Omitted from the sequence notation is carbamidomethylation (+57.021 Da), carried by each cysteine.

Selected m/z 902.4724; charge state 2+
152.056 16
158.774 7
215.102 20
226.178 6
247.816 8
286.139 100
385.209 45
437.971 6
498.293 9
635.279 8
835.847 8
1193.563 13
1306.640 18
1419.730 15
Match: DVAVIIDEDAEQFVIK
Est. probability: 90%
Could also be: nothing close
Theoretical neutral mass: 1802.9302 Da | Error: +0.0 ppm | Intensity explained: 79% | Bonds covered: 5 of 15 | Taxon: Caenorhabditis elegans | Neutral mass: 1802.930 Da | Order taken from the database: D1-V2, D7-K16
Fragment ions:
ion	m/z
b3	286.139
b4	385.209
b2	215.102
y11	1306.640
y12	1419.730
y10	1193.563
b5	498.293

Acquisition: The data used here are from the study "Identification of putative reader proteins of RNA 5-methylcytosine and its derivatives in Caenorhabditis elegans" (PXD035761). The sample was sourced from Caenorhabditis elegans. The sample: material: whole worm lysate, RNA bait pulldown; time: gravid adult; medium: NGM plates with E. coli HB101. Digestion: trypsin. The instrument used was Q Exactive. Multiply charged fragments may be listed at their singly charged m/z, since the data were charge-deconvoluted.